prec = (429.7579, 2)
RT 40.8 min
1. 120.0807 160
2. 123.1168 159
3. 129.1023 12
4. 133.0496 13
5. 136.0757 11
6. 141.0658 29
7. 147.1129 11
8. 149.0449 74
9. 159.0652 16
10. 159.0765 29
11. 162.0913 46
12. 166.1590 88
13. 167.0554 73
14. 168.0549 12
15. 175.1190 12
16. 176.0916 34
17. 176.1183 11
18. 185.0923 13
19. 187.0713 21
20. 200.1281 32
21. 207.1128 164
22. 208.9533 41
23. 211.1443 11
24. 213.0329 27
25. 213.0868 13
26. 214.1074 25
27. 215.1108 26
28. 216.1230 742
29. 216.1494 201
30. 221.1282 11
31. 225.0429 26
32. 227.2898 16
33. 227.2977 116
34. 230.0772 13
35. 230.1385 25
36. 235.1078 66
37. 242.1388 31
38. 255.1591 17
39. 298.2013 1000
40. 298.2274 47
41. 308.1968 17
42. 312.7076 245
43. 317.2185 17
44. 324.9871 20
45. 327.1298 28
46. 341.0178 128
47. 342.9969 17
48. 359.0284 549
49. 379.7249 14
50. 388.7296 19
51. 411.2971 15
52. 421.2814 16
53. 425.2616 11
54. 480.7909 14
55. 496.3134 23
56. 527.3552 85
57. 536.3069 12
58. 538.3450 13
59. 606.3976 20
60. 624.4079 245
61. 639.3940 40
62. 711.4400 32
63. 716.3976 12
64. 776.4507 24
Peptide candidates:
1. FSPPLLGK 99%
Modifications: none
Molecular formula: C42H67N9O10
Matched intensity: 21%
Backbone bonds with an ion: 5 of 7
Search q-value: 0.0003
From protein: Cytochrome P450 4X1 (CYP4X1, Q8N118)
Taxon: Homo sapiens
Observed mass: 857.501 Da
Order taken from the database: P4-L5, L6-G7
Ions assigned: 120.0807 = imm(F), 129.1023 = y1-H2O+, 147.1129 = y1+, 207.1128 = a2+, 235.1078 = b2+, 308.1968 = int. PPL, 312.7076 = y6++, 317.2185 = y3+, 421.2814 = int. PPLL, 527.3552 = y5+, 624.4079 = y6+, 711.4400 = y7+
Likely also present: ADPDNLQALHTLHLR, charge 4, m/z 429.23; its peaks: 175.1190 = y1+, 187.0713 = b2+, 425.2616 = y3+, 538.3450 = y4+, 639.3940 = y5+, 776.4507 = y6+

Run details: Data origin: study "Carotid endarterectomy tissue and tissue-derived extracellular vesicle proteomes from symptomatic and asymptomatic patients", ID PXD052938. Sample species: Homo sapiens. Digestion enzyme: trypsin. Fragmentation by HCD; spectra measured on Orbitrap Exploris 480.